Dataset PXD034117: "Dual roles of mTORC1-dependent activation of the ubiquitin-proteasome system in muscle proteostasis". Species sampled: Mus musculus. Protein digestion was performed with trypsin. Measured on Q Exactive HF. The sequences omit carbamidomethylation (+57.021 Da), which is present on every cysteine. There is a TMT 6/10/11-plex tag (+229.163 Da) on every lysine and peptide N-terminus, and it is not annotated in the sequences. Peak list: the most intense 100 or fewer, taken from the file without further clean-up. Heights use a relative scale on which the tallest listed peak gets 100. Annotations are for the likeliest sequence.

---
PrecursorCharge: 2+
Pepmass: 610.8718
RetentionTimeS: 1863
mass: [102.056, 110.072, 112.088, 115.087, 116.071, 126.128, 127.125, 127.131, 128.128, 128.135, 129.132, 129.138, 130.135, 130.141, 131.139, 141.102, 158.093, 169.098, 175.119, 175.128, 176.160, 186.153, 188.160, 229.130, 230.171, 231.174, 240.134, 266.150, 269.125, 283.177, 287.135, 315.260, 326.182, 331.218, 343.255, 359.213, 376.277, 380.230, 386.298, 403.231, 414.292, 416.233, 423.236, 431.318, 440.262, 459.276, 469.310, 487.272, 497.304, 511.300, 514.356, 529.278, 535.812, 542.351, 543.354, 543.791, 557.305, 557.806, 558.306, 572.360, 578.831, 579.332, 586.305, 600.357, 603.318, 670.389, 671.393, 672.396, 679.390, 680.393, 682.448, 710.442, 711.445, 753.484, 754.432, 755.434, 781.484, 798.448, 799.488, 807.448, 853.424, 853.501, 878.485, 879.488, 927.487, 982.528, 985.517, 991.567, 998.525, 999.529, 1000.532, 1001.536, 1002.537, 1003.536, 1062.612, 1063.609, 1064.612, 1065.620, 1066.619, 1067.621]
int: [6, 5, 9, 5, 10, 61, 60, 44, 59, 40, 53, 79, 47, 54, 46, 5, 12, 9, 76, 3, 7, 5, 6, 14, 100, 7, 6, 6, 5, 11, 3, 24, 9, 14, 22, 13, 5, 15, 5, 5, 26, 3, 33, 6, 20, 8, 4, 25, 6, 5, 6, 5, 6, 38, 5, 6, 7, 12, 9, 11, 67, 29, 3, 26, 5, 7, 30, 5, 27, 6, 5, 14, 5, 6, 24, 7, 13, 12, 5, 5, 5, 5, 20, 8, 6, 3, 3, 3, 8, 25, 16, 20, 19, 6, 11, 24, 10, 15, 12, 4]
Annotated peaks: y1 (175.119), y4 (440.262), y5 (511.300), y7 (679.390), y8 (807.448), y9 (878.485), b1 (343.255), b2 (414.292), b3 (542.351), b5 (710.442), b6 (781.484), y1-NH3 (158.093), y2-NH3 (229.130), y3-NH3 (326.182), y4-NH3 (423.236), a1 (315.260), a2 (386.298), a3 (514.356), a5 (682.448), a6 (753.484), internal-PAA (240.134), internal-APP (266.150), R-NH3 immonium (112.088), tag ion (230.171), tag reporter (126.128), tag reporter (127.125), tag reporter (127.131), tag reporter (128.128), tag reporter (128.135), tag reporter (129.132), tag reporter (129.138), tag reporter (130.135), tag reporter (130.141), tag reporter (131.139), tag ion 13C (231.174), b3 13C (543.354), y7 13C (680.393), b5 13C (711.445), y9 13C (879.488)
Best candidate: IAQPAAPPAR (confident, 99%)
Calculated mass: 1219.7240 Da; Error: +4.1 ppm; Share of listed intensity explained: 62%; Observed mass: 1219.729 Da